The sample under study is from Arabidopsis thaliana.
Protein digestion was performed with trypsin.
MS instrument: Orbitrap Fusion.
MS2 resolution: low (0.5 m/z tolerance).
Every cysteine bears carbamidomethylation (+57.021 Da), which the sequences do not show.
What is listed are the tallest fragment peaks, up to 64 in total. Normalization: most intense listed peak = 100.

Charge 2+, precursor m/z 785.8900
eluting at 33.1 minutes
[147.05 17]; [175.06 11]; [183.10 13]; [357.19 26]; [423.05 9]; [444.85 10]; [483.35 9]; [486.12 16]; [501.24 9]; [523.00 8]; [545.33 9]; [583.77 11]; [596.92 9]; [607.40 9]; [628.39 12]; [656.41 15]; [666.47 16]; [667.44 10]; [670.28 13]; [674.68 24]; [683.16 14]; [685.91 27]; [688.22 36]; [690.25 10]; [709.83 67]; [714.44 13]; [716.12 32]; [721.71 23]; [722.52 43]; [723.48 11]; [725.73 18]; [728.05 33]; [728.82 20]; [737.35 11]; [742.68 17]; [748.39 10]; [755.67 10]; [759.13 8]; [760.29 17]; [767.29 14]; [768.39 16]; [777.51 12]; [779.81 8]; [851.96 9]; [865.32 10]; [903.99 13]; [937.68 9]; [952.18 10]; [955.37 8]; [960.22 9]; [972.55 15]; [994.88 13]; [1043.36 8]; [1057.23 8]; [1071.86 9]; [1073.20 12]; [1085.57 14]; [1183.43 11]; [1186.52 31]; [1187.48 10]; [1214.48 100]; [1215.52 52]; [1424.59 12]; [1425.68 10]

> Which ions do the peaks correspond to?
1214.48: b11
1215.52: b11 iso1
728.05: y6
357.19: y3
147.05: y1
486.12: y4
972.55: b9
1085.57: b10
714.44: b7
1424.59: b13
1425.68: b13 iso1
607.40: y10²⁺
955.37: b9-NH3
1057.23: a10

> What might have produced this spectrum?
GNADEAREELEPLK
P(correct): 0.95